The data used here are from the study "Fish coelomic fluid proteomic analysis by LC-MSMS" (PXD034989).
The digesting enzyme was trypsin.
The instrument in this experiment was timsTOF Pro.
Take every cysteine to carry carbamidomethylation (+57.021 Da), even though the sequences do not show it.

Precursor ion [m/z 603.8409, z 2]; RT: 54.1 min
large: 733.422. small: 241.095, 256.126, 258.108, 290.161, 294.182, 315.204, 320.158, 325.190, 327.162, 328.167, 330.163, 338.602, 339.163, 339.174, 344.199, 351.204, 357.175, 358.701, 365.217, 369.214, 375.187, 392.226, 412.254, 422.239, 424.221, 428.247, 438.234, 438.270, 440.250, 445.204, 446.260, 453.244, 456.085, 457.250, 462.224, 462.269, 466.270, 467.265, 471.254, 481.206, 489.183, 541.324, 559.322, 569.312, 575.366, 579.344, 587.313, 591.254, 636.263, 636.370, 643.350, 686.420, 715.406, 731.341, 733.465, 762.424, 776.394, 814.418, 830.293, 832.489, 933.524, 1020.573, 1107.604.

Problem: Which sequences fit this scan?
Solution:
  VSSTVPGLTAFK [high]

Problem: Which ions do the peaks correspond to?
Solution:
b(3)-H2O 256.126
y(2) 294.182
int. TAF 320.158
b(4)-H2O 357.175
y(7)-NH3 2+ 358.701
y(3) 365.217
int. PGLT 369.214
b(4) 375.187
int. PGLTA 440.250
y(4) 466.270
y(9) 2+ 467.265
y(5) 579.344
int. PGLTAF 587.313
y(6) 636.370
y(7)-H2O 715.406
y(7) 733.422
y(8) 832.489
y(9) 933.524
y(10) 1020.573
y(11) 1107.604

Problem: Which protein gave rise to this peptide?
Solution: Metalloproteinase inhibitor 4 (A0A8C1PPR3, Cyprinus carpio), residues 36 to 47.